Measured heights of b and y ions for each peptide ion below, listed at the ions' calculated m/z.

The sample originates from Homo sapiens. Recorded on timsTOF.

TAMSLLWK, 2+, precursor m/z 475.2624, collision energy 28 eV
m/z = 777.433; relInt = 100; id = y6
m/z = 646.392; relInt = 78; id = y5
m/z = 848.470; relInt = 40; id = y7
m/z = 446.276; relInt = 19; id = y3
m/z = 559.360; relInt = 15; id = y4
m/z = 333.192; relInt = 14; id = y2
m/z = 803.412; relInt = 6; id = b7
m/z = 617.333; relInt = 6; id = b6
m/z = 504.249; relInt = 4; id = b5
m/z = 391.165; relInt = 4; id = b4
m/z = 304.133; relInt = 2; id = b3

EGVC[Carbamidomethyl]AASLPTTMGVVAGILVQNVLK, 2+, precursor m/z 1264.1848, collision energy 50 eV
m/z = 788.361; relInt = 100; id = b8
m/z = 359.265; relInt = 80; id = y3
m/z = 588.245; relInt = 72; id = b6
m/z = 1218.549; relInt = 68; id = b12
m/z = 473.308; relInt = 63; id = y4
m/z = 1153.730; relInt = 58; id = y11
m/z = 675.277; relInt = 52; id = b7
m/z = 1054.662; relInt = 50; id = y10
m/z = 1544.745; relInt = 50; id = b16
m/z = 983.625; relInt = 45; id = y9
m/z = 1440.861; relInt = 41; id = y14
m/z = 813.519; relInt = 40; id = y7
m/z = 601.367; relInt = 39; id = y5
m/z = 885.413; relInt = 36; id = b9
m/z = 1087.509; relInt = 32; id = b11
m/z = 1642.956; relInt = 28; id = y16
m/z = 1473.708; relInt = 25; id = b15

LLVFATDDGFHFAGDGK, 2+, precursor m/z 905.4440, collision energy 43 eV
m/z = 731.347; relInt = 100; id = y7
m/z = 544.349; relInt = 96; id = b5
m/z = 326.244; relInt = 96; id = b3
m/z = 1337.576; relInt = 83; id = y13
m/z = 473.312; relInt = 81; id = b4
m/z = 1266.539; relInt = 61; id = y12
m/z = 227.175; relInt = 58; id = b2
m/z = 594.288; relInt = 57; id = y6
m/z = 1484.644; relInt = 56; id = y14
m/z = 935.437; relInt = 48; id = y9
m/z = 447.220; relInt = 34; id = y5
m/z = 760.424; relInt = 34; id = b7
m/z = 1583.713; relInt = 33; id = y15
m/z = 645.397; relInt = 29; id = b6
m/z = 1216.600; relInt = 28; id = b11
m/z = 932.472; relInt = 27; id = b9
m/z = 875.451; relInt = 24; id = b8
m/z = 1165.491; relInt = 24; id = y11
m/z = 376.183; relInt = 21; id = y4
m/z = 1434.705; relInt = 20; id = b13
m/z = 319.161; relInt = 18; id = y3
m/z = 1079.541; relInt = 17; id = b10
m/z = 878.416; relInt = 15; id = y8
m/z = 1491.727; relInt = 15; id = b14
m/z = 1050.464; relInt = 13; id = y10
m/z = 1606.754; relInt = 12; id = b15
m/z = 1363.668; relInt = 10; id = b12

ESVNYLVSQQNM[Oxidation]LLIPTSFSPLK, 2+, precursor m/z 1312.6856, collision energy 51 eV
m/z = 876.483; relInt = 100; id = y8
m/z = 1148.558; relInt = 83; id = b10
m/z = 593.257; relInt = 79; id = b5
m/z = 989.567; relInt = 79; id = y9
m/z = 706.341; relInt = 77; id = b6
m/z = 678.382; relInt = 70; id = y6
m/z = 1215.735; relInt = 68; id = y11
m/z = 1020.500; relInt = 67; id = b9
m/z = 444.282; relInt = 56; id = y4
m/z = 1635.805; relInt = 48; id = b14
m/z = 805.409; relInt = 43; id = b7
m/z = 357.250; relInt = 33; id = y3

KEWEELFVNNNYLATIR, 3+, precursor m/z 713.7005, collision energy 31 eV
m/z = 573.372; relInt = 100; id = y5
m/z = 662.854; relInt = 77; id = y11++
m/z = 815.393; relInt = 72; id = b6
m/z = 850.478; relInt = 59; id = y7
m/z = 389.251; relInt = 48; id = y3
m/z = 962.462; relInt = 48; id = b7
m/z = 645.312; relInt = 43; id = b10++
m/z = 588.290; relInt = 42; id = b9++
m/z = 783.865; relInt = 40; id = b12++
m/z = 531.269; relInt = 38; id = b8++
m/z = 736.435; relInt = 37; id = y6
m/z = 539.786; relInt = 35; id = y9++
m/z = 702.309; relInt = 33; id = b5
m/z = 964.521; relInt = 32; id = y8
m/z = 1061.530; relInt = 32; id = b8
m/z = 926.449; relInt = 31; id = b15++
m/z = 460.288; relInt = 27; id = y4
m/z = 702.333; relInt = 25; id = b11++
m/z = 1175.573; relInt = 25; id = b9
m/z = 589.320; relInt = 25; id = y10++
m/z = 941.478; relInt = 20; id = y15++
m/z = 1177.632; relInt = 15; id = y10
m/z = 1403.659; relInt = 14; id = b11
m/z = 573.267; relInt = 14; id = b4
m/z = 1289.616; relInt = 14; id = b10
m/z = 1078.564; relInt = 13; id = y9
m/z = 408.200; relInt = 11; id = b6++
m/z = 444.224; relInt = 10; id = b3
m/z = 719.396; relInt = 10; id = y12++

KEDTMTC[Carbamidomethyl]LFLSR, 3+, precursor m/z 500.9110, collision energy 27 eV
m/z = 686.815; relInt = 100; id = y11++
m/z = 706.308; relInt = 85; id = b6
m/z = 605.260; relInt = 70; id = b5
m/z = 635.388; relInt = 69; id = y5
m/z = 474.219; relInt = 66; id = b4
m/z = 522.303; relInt = 59; id = y4
m/z = 795.418; relInt = 52; id = y6
m/z = 1126.491; relInt = 48; id = b9
m/z = 375.235; relInt = 45; id = y3
m/z = 866.338; relInt = 38; id = b7
m/z = 258.145; relInt = 30; id = b2

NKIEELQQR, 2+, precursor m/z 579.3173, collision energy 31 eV
m/z = 802.405; relInt = 100; id = y6
m/z = 915.489; relInt = 58; id = y7
m/z = 431.236; relInt = 30; id = y3
m/z = 673.363; relInt = 26; id = y5
m/z = 303.178; relInt = 19; id = y2
m/z = 1043.584; relInt = 16; id = y8
m/z = 243.145; relInt = 16; id = b2
m/z = 544.320; relInt = 15; id = y4
m/z = 356.229; relInt = 11; id = b3
m/z = 855.457; relInt = 9; id = b7
m/z = 485.272; relInt = 9; id = b4
m/z = 727.398; relInt = 8; id = b6

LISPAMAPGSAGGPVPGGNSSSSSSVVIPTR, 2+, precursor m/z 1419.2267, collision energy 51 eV
m/z = 486.303; relInt = 100; id = y4
m/z = 613.338; relInt = 91; id = b6
m/z = 684.375; relInt = 79; id = b7
m/z = 373.219; relInt = 77; id = y3
m/z = 1306.682; relInt = 59; id = b15
m/z = 1053.540; relInt = 43; id = b12
m/z = 771.472; relInt = 34; id = y7
m/z = 838.449; relInt = 30; id = b9
m/z = 1207.614; relInt = 30; id = b14

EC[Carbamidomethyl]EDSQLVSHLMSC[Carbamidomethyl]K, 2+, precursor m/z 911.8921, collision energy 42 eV
m/z = 775.359; relInt = 100; id = y6
m/z = 621.182; relInt = 88; id = b5
m/z = 1289.634; relInt = 83; id = y11
m/z = 534.150; relInt = 76; id = b4
m/z = 394.175; relInt = 69; id = y3
m/z = 862.391; relInt = 65; id = y7
m/z = 961.459; relInt = 65; id = y8
m/z = 638.300; relInt = 54; id = y5
m/z = 749.241; relInt = 51; id = b6
m/z = 1429.609; relInt = 50; id = b12
m/z = 1048.425; relInt = 49; id = b9
m/z = 1074.543; relInt = 44; id = y9
m/z = 419.123; relInt = 40; id = b3
m/z = 1185.484; relInt = 38; id = b10
m/z = 961.393; relInt = 35; id = b8
m/z = 1404.661; relInt = 32; id = y12
m/z = 525.216; relInt = 29; id = y4
m/z = 1533.704; relInt = 29; id = y13
m/z = 862.325; relInt = 24; id = b7
m/z = 1298.568; relInt = 24; id = b11

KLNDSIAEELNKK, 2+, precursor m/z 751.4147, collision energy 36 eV
m/z = 356.229; relInt = 100; id = b3
m/z = 389.251; relInt = 96; id = y3
m/z = 742.409; relInt = 87; id = b7
m/z = 242.186; relInt = 79; id = b2
m/z = 1355.717; relInt = 78; id = b12
m/z = 1146.600; relInt = 58; id = y10
m/z = 671.372; relInt = 50; id = b6
m/z = 1373.727; relInt = 39; id = y12
m/z = 1260.643; relInt = 38; id = y11